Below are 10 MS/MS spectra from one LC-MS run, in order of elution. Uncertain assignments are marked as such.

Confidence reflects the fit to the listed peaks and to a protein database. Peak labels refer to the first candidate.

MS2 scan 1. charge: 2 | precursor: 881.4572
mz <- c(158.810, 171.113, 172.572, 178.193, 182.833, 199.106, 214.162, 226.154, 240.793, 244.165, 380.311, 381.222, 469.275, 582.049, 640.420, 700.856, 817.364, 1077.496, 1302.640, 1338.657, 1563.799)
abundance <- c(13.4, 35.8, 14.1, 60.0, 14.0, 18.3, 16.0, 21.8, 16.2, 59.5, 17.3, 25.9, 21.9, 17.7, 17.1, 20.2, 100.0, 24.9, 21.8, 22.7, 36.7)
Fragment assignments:
244.165: y2
381.222: y3
1338.657: y11
1563.799: y13
199.106: b2
226.154: y2-H2O
171.113: a2
Assignment: TPPKEEQSENLKHPK
Confidence: 90%
PTMs: none
Precursor mass error: -3.3 ppm
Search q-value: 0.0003
Protein match: Protein odr-4 homolog (ODR4, Q5SWX8)

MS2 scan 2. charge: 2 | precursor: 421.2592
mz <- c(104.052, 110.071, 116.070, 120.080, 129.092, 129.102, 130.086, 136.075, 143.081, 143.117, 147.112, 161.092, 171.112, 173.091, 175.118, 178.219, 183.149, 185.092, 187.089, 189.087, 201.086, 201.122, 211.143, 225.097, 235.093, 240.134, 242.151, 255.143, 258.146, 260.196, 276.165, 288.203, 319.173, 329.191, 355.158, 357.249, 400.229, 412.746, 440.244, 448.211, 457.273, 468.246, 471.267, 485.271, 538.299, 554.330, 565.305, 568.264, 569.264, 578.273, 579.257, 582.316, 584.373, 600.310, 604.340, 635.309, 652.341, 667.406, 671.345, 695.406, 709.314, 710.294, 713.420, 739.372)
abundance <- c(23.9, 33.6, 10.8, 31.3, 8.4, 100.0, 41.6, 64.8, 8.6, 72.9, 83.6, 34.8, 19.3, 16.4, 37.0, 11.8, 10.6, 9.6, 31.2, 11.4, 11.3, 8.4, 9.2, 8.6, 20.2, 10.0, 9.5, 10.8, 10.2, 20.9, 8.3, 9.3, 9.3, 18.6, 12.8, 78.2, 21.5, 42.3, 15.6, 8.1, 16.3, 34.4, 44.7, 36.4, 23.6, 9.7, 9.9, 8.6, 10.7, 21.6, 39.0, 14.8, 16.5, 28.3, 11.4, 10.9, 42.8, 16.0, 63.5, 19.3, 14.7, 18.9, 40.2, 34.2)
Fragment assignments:
147.112: y1
260.196: y2
357.249: y3
584.373: y5
713.420: y6
258.146: b2
485.271: b4
582.316: b5
695.406: b6
129.102: y1-H2O
130.086: y1-NH3
240.134: b2-H2O
355.158: b3-NH3
468.246: b4-NH3
565.305: b5-NH3
457.273: a4
554.330: a5
412.746: precursor-NH3 2+
Assignment: KENIPLK
Confidence: 99%
PTMs: none
Precursor mass error: -3.6 ppm
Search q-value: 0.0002

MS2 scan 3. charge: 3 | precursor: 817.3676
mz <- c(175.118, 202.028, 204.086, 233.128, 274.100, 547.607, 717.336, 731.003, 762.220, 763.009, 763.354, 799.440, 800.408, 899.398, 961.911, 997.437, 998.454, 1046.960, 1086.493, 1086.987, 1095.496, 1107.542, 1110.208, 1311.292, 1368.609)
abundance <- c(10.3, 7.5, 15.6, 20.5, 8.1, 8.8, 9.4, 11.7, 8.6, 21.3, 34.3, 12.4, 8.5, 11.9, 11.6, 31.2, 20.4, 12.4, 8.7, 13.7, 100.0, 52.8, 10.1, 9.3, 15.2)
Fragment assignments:
175.118: y1
1368.609: y13
961.911: y17 2+
997.437: y18 2+
1046.960: y19 2+
1095.496: y20 2+
1086.493: y20-H2O 2+
1086.987: y20-NH3 2+
233.128: a2
Assignment: YPPVATC[Carbamidomethyl]HRPGSTSFC[Carbamidomethyl]PGESSR
Confidence: 90%
PTMs: carbamidomethylation on C7 and carbamidomethylation on C16
Precursor mass error: -3.8 ppm
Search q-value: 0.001
Protein match: Potassium voltage-gated channel subfamily KQT member 4 (KCNQ4, P56696)

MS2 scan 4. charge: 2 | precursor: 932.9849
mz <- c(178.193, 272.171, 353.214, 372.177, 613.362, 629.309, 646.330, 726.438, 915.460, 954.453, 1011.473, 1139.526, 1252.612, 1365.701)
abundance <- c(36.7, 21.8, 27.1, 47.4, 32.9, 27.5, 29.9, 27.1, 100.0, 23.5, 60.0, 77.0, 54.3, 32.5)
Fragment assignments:
272.171: y2
954.453: y8
1011.473: y9
1139.526: y10
1252.612: y11
1365.701: y12
726.438: b6
353.214: b3-H2O
372.177: int(LEE)
Assignment: KLEELIQGAQC[Carbamidomethyl]VHSPR
Confidence: 90%
PTMs: carbamidomethylation on C11
Precursor mass error: -3.9 ppm
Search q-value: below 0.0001
Protein match: Superkiller complex protein 2 (SKIC2, Q15477)

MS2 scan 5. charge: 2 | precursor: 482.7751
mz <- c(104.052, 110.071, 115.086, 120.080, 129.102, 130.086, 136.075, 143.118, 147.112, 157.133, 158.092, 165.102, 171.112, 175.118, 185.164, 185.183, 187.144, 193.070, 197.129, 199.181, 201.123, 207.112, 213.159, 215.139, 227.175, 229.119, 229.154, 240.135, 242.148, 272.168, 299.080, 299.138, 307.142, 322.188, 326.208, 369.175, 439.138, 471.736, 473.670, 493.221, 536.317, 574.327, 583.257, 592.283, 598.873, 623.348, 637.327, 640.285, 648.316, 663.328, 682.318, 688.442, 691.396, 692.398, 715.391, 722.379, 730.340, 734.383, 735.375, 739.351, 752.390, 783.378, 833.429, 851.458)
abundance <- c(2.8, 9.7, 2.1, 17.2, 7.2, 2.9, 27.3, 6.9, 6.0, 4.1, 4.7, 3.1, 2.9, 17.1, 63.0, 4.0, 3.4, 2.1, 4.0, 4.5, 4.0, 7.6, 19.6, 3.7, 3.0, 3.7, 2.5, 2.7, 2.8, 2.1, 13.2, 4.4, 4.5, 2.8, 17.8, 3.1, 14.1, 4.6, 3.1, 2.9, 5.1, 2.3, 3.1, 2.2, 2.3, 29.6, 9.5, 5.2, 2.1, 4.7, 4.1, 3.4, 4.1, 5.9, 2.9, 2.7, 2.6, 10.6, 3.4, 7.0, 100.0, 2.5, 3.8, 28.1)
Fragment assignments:
175.118: y1
322.188: y2
536.317: y4
623.348: y5
752.390: y6
851.458: y7
213.159: b2
158.092: y1-NH3
734.383: y6-H2O
185.164: a2
187.144: int(TL-CO)
197.129: int(TL-H2O)
201.123: int(VE-CO)
215.139: int(TL)
229.119: int(VE)
120.080: immonium F
Assignment: IVESTLFR
Confidence: 99%
PTMs: none
Precursor mass error: -3.4 ppm
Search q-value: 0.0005
Protein match: Dedicator of cytokinesis protein 5 (DOCK5, Q9H7D0)

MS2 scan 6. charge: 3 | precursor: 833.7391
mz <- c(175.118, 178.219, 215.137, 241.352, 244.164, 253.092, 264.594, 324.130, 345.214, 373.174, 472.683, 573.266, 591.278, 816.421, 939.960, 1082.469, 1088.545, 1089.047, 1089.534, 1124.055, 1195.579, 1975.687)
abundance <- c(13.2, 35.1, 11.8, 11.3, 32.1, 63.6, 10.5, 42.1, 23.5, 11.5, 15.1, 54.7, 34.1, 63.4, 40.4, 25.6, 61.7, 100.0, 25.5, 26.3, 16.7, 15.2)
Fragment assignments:
175.118: y1
939.960: y17 2+
1088.545: y20 2+
1124.055: y21 2+
253.092: b2
324.130: b3
1089.047: y20 2+ iso1
Assignment: DHAPSIPTSPFGDSLESSTELRR
Confidence: 60%

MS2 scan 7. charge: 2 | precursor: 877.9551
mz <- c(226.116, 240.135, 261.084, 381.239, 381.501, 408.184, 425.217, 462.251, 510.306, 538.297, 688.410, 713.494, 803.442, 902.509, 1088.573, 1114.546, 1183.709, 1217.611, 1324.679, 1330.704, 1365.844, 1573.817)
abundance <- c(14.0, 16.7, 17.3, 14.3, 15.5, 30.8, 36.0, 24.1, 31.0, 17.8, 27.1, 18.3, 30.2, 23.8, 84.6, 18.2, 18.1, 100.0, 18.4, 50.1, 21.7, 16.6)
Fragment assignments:
462.251: y4
688.410: y6
803.442: y7
902.509: y8
1088.573: y10
1217.611: y11
1330.704: y12
240.135: b2
425.217: b4
538.297: b5
408.184: b4-NH3
510.306: a5
Assignment: [Gln->pyro-Glu]-QKGQIEGEVDLIGMVR
Confidence: 99%
PTMs: cyclisation to pyroglutamate on the N-terminus
Precursor mass error: -4.3 ppm
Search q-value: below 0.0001
Protein match: Surfeit locus protein 1 (SURF1, Q15526)

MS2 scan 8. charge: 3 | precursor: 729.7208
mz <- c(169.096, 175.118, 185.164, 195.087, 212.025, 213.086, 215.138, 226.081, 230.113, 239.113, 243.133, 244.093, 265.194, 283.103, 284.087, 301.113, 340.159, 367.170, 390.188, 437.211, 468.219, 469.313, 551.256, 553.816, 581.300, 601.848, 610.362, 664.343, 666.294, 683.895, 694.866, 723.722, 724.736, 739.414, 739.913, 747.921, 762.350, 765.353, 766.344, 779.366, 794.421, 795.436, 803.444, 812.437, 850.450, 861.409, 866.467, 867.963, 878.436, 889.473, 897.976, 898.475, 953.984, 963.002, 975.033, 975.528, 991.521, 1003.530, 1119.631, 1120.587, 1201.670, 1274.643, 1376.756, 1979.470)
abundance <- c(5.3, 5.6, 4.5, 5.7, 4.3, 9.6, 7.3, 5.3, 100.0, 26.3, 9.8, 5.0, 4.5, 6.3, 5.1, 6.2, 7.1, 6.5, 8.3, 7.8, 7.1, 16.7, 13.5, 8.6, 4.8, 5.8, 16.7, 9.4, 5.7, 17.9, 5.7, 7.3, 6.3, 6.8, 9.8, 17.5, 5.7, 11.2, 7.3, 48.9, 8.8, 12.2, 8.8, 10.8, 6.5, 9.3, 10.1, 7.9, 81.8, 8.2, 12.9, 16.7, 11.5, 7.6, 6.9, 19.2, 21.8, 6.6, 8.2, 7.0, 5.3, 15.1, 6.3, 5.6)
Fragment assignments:
175.118: y1
795.436: y7
866.467: y8
1003.530: y9
1274.643: y12
794.421: y15 2+
867.963: y16 2+
975.033: y18 2+
239.113: b2
340.159: b3
723.722: precursor-H2O 3+
Assignment: THTIFSLLGVDHAYVTSIGR
Confidence: 90%
PTMs: none
Precursor mass error: -3.6 ppm
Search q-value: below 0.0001
Protein match: Chloride channel protein 2 (CLCN2, P51788)

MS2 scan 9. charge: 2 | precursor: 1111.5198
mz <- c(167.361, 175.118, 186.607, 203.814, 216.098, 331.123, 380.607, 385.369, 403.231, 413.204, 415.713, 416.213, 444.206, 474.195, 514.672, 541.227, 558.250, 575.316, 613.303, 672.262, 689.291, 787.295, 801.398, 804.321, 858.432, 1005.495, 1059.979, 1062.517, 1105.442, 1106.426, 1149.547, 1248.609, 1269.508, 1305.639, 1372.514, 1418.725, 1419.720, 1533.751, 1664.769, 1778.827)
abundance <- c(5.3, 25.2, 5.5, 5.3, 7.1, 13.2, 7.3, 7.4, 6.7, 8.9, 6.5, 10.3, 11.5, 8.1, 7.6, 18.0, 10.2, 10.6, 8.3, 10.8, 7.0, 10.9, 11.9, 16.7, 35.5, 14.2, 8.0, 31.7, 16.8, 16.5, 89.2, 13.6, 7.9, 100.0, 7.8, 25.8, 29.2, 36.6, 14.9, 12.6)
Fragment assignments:
175.118: y1
403.231: y3
575.316: y5
801.398: y7
858.432: y8
1005.495: y9
1062.517: y10
1149.547: y11
1248.609: y12
1305.639: y13
1418.725: y14
1533.751: y15
1664.769: y16
1778.827: y17
216.098: b3
331.123: b4
444.206: b5
558.250: b6
689.291: b7
804.321: b8
541.227: b6-NH3
672.262: b7-NH3
787.295: b8-NH3
416.213: a5
1419.720: y14 iso1
Assignment: SGADLNMDIGVSGFGPETAIDR
Confidence: 99%
PTMs: none
Precursor mass error: -3.2 ppm
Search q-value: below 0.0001
Protein match: Low-density lipoprotein receptor-related protein 2 (LRP2, P98164)

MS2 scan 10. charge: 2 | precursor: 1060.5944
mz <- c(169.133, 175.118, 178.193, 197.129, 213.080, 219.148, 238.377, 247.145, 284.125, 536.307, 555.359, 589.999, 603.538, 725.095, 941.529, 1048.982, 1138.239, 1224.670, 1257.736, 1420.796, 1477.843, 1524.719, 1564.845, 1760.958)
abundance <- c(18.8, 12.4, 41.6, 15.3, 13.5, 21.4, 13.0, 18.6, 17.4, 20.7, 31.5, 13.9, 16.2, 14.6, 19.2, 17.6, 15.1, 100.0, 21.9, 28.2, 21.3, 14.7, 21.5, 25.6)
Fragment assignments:
175.118: y1
555.359: y5
941.529: y9
1224.670: y11
1420.796: y13
1564.845: y15
1760.958: y17
247.145: b2
219.148: a2
169.133: int(PV-CO)
197.129: int(PV)
Assignment: FVLPVSGPVPWGTEVPGLIR
Confidence: 90%
PTMs: none
Precursor mass error: -4.1 ppm
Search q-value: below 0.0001
Protein match: Protein OSCP1 (OSCP1, Q8WVF1)

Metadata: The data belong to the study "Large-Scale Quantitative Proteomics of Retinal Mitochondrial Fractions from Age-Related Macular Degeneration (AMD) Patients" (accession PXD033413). Origin (species): Homo sapiens. Sample conditions: material: retinal pigment epithelium, organelle-enriched fraction; clinical group: early AMD (Minnesota Grading System stage 2). Protein digestion was performed with trypsin. Which instrument? Orbitrap Fusion Lumos.